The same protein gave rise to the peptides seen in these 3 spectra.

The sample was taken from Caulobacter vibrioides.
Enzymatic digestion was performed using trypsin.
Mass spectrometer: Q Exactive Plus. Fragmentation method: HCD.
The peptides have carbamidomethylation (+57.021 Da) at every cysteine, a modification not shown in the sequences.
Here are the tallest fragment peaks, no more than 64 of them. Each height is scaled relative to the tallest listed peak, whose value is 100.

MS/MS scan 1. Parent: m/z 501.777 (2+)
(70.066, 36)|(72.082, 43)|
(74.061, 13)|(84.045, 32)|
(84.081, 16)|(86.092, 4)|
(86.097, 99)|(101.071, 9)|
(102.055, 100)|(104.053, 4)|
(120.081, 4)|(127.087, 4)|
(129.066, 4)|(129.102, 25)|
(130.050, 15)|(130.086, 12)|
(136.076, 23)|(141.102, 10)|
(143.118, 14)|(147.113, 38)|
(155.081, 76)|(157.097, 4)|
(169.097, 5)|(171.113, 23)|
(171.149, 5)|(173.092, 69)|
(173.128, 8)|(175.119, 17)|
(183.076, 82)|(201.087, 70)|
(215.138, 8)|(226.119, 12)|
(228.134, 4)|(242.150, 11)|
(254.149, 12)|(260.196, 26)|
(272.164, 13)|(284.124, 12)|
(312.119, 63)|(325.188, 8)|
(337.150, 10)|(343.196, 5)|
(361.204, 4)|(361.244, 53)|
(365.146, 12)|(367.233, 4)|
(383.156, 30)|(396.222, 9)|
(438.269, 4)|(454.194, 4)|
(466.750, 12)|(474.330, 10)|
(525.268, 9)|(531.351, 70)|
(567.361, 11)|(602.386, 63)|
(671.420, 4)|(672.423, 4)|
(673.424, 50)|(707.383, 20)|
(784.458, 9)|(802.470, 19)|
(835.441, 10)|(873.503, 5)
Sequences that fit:
- EAEAAGITLK (very strong)
Fragment matches:
m/z 147.113: y1
m/z 260.196: y2
m/z 361.244: y3
m/z 474.330: y4
m/z 531.351: y5
m/z 602.386: y6
m/z 673.424: y7
m/z 802.470: y8
m/z 873.503: y9
m/z 201.087: b2
m/z 129.102: y1-H2O
m/z 130.086: y1-NH3
m/z 784.458: y8-H2O
m/z 183.076: b2-H2O
m/z 312.119: b3-H2O
m/z 383.156: b4-H2O
m/z 454.194: b5-H2O
m/z 102.055: a1
m/z 173.092: a2
m/z 101.071: int(AG-CO)
m/z 129.066: int(AG)
m/z 143.118: int(GI-CO)
m/z 171.113: int(GI)
m/z 215.138: int(IT)
m/z 242.150: int(AGI)
m/z 343.196: int(AGIT)
m/z 74.061: T immonium
m/z 84.045: E-H2O immonium
m/z 84.081: K-NH3 immonium
m/z 86.097: L/I immonium

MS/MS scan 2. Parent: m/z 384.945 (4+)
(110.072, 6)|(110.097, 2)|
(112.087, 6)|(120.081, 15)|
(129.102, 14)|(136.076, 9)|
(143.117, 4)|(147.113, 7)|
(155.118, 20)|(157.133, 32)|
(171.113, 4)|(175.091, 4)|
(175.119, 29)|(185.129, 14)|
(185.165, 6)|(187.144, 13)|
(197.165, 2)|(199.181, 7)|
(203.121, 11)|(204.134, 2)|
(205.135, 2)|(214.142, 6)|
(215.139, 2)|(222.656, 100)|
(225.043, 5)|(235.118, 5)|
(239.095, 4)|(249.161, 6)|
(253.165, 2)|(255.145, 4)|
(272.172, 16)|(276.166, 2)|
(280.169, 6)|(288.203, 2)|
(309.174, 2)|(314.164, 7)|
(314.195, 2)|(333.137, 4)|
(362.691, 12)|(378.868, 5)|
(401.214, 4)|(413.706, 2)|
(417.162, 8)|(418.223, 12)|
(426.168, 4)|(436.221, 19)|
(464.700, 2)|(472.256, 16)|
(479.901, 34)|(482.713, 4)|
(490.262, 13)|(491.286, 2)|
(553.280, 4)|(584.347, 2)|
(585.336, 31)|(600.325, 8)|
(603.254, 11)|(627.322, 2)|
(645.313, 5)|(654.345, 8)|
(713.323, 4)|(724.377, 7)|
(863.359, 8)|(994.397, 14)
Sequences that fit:
- VMAREDFEDLRR (very strong)
Fragment matches:
m/z 175.119: y1
m/z 222.656: y3 2+
m/z 280.169: y4 2+
m/z 418.223: y6 2+
m/z 436.221: y10 3+
m/z 479.901: y11 3+
m/z 314.195: y2-NH3
m/z 214.142: y3-NH3 2+
m/z 645.313: y10-NH3 2+
m/z 203.121: a2
m/z 112.087: R-NH3 immonium
m/z 120.081: F immonium

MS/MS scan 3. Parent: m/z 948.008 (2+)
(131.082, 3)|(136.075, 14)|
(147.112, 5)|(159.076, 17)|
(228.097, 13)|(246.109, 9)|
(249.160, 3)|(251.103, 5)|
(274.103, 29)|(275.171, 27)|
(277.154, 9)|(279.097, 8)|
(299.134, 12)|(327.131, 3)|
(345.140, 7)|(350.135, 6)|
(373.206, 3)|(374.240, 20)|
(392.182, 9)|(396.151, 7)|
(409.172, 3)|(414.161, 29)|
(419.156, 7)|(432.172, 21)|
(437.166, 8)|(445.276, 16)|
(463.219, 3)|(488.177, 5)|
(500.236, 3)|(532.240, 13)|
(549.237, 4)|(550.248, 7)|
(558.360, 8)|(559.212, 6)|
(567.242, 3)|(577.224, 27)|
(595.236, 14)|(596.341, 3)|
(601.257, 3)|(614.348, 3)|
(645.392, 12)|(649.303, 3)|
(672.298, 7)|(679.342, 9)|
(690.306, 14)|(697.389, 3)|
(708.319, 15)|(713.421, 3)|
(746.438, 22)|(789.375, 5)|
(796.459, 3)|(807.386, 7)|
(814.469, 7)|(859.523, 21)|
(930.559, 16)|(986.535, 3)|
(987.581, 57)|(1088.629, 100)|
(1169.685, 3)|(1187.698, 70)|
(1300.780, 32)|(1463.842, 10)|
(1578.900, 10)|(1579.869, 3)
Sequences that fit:
- SASADYLVTGAITSLAVGAK (very strong)
Fragment matches:
m/z 147.112: y1
m/z 275.171: y3
m/z 374.240: y4
m/z 445.276: y5
m/z 558.360: y6
m/z 645.392: y7
m/z 746.438: y8
m/z 859.523: y9
m/z 930.559: y10
m/z 987.581: y11
m/z 1088.629: y12
m/z 1187.698: y13
m/z 1300.780: y14
m/z 1463.842: y15
m/z 159.076: b2
m/z 246.109: b3
m/z 432.172: b5
m/z 595.236: b6
m/z 708.319: b7
m/z 807.386: b8
m/z 1169.685: y13-H2O
m/z 228.097: b3-H2O
m/z 299.134: b4-H2O
m/z 414.161: b5-H2O
m/z 577.224: b6-H2O
m/z 690.306: b7-H2O
m/z 789.375: b8-H2O
m/z 131.082: a2
m/z 567.242: a6
m/z 249.160: int(YL-CO)
m/z 251.103: int(DY-CO)
m/z 274.103: int(SAD)
m/z 277.154: int(YL)
m/z 279.097: int(DY)
m/z 345.140: int(ASAD)
m/z 350.135: int(ADY)
m/z 373.206: int(AITS)
m/z 392.182: int(DYL)
m/z 437.166: int(SADY)
m/z 463.219: int(ADYL)
m/z 136.075: Y immonium

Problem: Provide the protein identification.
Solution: CsgG-related curli protein (CCNA_01766, A0A0H3C7C9).

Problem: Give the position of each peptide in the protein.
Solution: VMAREDFEDLRR (109-120), EAEAAGITLK (121-130), SASADYLVTGAITSLAVGAK (131-150).

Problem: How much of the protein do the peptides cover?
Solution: 16% of the protein: 42 of 261 residues.